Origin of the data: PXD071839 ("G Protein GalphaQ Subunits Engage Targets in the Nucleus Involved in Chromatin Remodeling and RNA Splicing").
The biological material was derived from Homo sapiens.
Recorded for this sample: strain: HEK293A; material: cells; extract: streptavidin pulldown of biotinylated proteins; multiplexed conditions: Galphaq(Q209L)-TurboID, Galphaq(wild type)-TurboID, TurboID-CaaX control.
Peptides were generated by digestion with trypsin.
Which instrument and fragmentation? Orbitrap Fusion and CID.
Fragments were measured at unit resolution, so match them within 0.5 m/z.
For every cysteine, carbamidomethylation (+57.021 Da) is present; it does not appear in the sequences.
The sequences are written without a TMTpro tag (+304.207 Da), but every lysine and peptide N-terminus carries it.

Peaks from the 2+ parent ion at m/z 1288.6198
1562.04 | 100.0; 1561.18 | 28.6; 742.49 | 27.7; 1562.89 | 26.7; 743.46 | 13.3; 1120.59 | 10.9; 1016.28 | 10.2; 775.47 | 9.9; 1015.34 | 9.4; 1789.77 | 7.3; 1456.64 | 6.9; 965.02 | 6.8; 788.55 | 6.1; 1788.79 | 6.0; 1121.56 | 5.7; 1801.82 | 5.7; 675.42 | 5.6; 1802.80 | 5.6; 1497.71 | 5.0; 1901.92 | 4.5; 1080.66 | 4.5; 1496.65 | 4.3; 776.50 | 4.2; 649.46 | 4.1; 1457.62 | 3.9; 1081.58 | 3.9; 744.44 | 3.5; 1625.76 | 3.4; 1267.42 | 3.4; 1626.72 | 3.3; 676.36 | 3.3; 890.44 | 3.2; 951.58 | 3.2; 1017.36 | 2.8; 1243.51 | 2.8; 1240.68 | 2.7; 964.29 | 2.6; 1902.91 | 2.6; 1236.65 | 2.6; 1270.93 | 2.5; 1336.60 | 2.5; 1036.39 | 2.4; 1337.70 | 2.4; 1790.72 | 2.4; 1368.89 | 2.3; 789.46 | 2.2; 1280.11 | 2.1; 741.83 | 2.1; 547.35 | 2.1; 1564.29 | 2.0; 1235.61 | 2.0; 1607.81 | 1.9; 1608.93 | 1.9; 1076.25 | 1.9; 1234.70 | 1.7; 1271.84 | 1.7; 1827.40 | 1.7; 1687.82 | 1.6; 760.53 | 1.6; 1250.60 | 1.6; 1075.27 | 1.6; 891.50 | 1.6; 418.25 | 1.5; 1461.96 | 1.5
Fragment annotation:
* 676.36 = y5
* 775.47 = y6
* 890.44 = y7
* 1120.59 = y9
* 1235.61 = y10
* 1336.60 = y11
* 1496.65 = y12
* 1625.76 = y13
* 1788.79 = y14
* 1901.92 = y15
* 1015.34 = y16²⁺
* 547.35 = b2
* 675.42 = b3
* 788.55 = b4
* 951.58 = b5
* 1080.66 = b6
* 1240.68 = b7
* 1456.64 = b9
* 1801.82 = b12
* 1607.81 = y13-H2O
* 760.53 = a4
* 776.50 = y6+i
* 789.46 = b4+i
* 891.50 = y7+i
* 1081.58 = b6+i
* 1121.56 = y9+i
* 1337.70 = y11+i
* 1457.62 = b9+i
* 1608.93 = y13-H2O+i
* 1626.72 = y13+i
* 1789.77 = y14+i
* 1802.80 = b12+i
* 1902.91 = y15+i
Proposed sequence: LEQIYECTDTEDVCIVER - 99%
Elemental formula: C102[13C]7H175N25[15N]2O40S2; Monoisotopic mass: 2575.2107 Da; Mass error: +5.6 ppm; Explained intensity: 35%; Precursor neutral mass: 2575.225 Da